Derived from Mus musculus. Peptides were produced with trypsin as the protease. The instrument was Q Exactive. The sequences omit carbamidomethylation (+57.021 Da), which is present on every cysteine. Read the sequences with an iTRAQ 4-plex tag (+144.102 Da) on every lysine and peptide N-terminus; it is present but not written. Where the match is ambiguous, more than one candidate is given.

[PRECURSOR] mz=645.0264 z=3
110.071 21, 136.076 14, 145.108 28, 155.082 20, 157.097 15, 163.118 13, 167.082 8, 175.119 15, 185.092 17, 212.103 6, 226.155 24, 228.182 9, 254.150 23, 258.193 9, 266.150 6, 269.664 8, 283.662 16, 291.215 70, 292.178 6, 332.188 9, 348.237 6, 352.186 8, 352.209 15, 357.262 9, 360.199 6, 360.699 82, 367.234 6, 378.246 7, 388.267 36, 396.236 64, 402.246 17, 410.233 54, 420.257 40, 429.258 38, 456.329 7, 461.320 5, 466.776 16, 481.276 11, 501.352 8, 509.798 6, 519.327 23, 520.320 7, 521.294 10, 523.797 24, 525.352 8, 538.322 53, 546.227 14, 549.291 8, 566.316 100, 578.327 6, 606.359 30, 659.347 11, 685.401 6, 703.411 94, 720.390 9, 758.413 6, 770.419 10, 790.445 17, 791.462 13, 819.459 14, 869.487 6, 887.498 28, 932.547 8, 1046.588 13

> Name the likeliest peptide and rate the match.
IGNHPGVLNPSPSVEK
Confidence: near certain

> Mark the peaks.
291.22  y1
420.26  y2
519.33  y3
606.36  y4
703.41  y5
352.21  y5++
790.45  y6
887.50  y7
258.19  b1
429.26  b3
566.32  b4
283.66  b4++
332.19  b5++
720.39  b6
360.70  b6++
819.46  b7
410.23  b7++
932.55  b8
466.78  b8++
1046.59  b9
523.80  b9++
402.25  y2-H2O
685.40  y5-H2O
869.49  y7-H2O
549.29  b4-NH3
352.19  b6-NH3++
538.32  a4
791.46  a7
155.08  int(PG)
157.10  int(GV)
167.08  int(PS-H2O)
185.09  int(PS)
212.10  int(NP)
254.15  int(PGV)
367.23  int(PGVL)
481.28  int(PGVLN)
578.33  int(PGVLNP)
110.07  immonium H
145.11  whole tag

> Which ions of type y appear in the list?
y1, y2, y3, y4, y5, y6 and y7.

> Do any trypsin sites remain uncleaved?
Missed sites: 0.

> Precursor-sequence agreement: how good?
m/z calculated: 645.0297. Resulting error: -5.1 ppm.

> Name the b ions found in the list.
b1, b3, b4, b5, b6, b7, b8 and b9.